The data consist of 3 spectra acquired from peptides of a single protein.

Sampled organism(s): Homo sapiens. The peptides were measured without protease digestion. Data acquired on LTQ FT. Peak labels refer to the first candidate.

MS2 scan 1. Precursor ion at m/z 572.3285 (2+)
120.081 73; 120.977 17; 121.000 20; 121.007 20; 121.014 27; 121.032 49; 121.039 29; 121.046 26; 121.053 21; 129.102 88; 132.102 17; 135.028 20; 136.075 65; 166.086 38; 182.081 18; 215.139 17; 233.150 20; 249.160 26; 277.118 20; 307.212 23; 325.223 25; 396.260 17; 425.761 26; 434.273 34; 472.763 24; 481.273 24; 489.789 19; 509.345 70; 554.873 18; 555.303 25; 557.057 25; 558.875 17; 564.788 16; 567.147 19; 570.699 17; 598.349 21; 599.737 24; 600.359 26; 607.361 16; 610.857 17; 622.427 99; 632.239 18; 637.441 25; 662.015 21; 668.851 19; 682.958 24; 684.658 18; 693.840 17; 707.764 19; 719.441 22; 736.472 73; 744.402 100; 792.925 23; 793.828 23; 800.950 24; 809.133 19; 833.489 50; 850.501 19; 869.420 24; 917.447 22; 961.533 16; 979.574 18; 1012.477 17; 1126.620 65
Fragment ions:
622.427	b6
736.472	b7
120.081	immonium F
509.345	b5
833.489	b8-17
166.086	y1
425.761	b8(2+)
325.223	b3
481.273	b9-17(2+)
307.212	b3-18
719.441	b7-17
277.118	y2-17
489.789	b9(2+)
396.260	b4
Proposed peptide: KPVALINNQF, firm, 99%

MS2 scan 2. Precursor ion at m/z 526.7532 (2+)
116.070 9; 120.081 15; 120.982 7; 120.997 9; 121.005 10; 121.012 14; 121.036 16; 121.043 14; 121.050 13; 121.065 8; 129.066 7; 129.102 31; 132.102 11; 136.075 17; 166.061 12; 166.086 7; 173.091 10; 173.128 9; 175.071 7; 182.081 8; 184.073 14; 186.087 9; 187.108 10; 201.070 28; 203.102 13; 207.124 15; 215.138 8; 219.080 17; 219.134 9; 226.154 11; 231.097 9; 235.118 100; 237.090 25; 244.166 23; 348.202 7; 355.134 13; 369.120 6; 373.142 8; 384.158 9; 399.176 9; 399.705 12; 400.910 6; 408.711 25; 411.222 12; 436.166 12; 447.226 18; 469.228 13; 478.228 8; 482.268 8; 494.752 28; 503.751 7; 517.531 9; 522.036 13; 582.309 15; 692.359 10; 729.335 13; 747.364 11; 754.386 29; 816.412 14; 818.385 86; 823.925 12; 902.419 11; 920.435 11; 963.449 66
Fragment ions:
235.118	b2
818.385	y7
963.449	b8
754.386	y7-64
494.752	prec-64(2+)
237.090	y2
408.711	b7(2+)
219.080	y2-18
120.081	immonium F
582.309	b5
207.124	a2
816.412	b7
469.228	b4
729.335	internal PHLSFM[+15.9949]
399.705	b7-18(2+)
173.091	y2-64
384.158	y3
478.228	y8(2+)
348.202	internal PHL
Proposed peptide: PHPHLSFM[+15.9949]A, firm, 99%

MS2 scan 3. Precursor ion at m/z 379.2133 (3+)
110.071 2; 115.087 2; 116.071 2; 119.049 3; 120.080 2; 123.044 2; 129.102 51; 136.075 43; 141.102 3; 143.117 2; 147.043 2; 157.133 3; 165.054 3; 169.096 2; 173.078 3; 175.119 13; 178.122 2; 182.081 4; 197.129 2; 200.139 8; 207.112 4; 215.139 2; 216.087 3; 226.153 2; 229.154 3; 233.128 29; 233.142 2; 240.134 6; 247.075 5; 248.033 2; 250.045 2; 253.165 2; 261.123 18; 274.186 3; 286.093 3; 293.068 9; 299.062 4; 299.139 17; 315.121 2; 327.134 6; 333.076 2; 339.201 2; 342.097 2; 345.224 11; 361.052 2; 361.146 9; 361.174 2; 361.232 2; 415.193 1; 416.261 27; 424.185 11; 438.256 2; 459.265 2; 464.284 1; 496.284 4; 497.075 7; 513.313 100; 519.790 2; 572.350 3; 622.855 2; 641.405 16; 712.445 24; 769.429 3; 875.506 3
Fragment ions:
513.313	y5
136.075	immonium Y
233.128	a2
416.261	y4
712.445	y7
261.123	b2
299.139	internal YY-28
641.405	y6
175.119	y1
345.224	y3
424.185	b3
200.139	internal AK
327.134	internal YY
240.134	internal PAA
496.284	y5-17
875.506	y8
274.186	y2
141.102	internal PA-28
169.096	internal PA
339.201	internal PAAV
519.790	y9(2+)
438.256	y8(2+)
226.153	internal KP
Proposed peptide: PYYAKPAAVR, firm, 99%

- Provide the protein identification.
  Kappa-casein (CSN3, P02668, Bos taurus).

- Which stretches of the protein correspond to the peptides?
  KPVALINNQF (67-76), PYYAKPAAVR (80-89), PHPHLSFMA (120-128).

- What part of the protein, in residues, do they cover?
  15% of the protein: 29 of 190 residues.